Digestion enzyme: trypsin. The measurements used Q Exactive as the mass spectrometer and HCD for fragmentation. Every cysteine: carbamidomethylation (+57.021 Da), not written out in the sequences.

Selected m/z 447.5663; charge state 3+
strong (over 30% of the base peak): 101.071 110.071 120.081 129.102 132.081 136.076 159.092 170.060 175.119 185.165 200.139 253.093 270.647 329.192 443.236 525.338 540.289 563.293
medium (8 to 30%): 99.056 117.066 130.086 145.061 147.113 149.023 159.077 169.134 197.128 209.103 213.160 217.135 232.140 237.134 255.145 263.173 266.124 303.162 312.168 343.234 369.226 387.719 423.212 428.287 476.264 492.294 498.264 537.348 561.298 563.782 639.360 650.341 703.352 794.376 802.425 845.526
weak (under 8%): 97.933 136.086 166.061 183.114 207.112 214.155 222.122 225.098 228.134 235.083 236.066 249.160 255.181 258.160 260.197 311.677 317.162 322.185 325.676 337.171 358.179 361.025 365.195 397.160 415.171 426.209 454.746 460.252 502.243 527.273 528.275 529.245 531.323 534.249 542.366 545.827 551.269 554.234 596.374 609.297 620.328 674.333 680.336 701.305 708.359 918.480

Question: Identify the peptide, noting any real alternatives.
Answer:
#1 WVHQVQSFGPR: 0.99

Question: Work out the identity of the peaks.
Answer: y1 (175.119); y3 (329.192); y4 (476.264); y5 (563.293); y8 (918.480); y9²⁺ (528.275); b3 (423.212); b4 (551.269); b5 (650.341); b5²⁺ (325.676); y2-NH3 (255.145); y3-NH3 (312.168); y6-NH3 (674.333); y6-H2O²⁺ (337.171); b4-NH3 (534.249); b5-NH3²⁺ (317.162); a2 (258.160); internal VHQ (365.195); imm. Q (101.071); imm. H (110.071); imm. F (120.081); imm. W (159.092)

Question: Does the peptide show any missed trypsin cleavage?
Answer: No site was missed.

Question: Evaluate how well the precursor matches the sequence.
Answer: The m/z should be 447.5668 in theory, so the error is -1.1 ppm.

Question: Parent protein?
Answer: JmjC domain-containing protein (NEMVEDRAFT_v1g245101, A7SGD8), residues 244 to 254.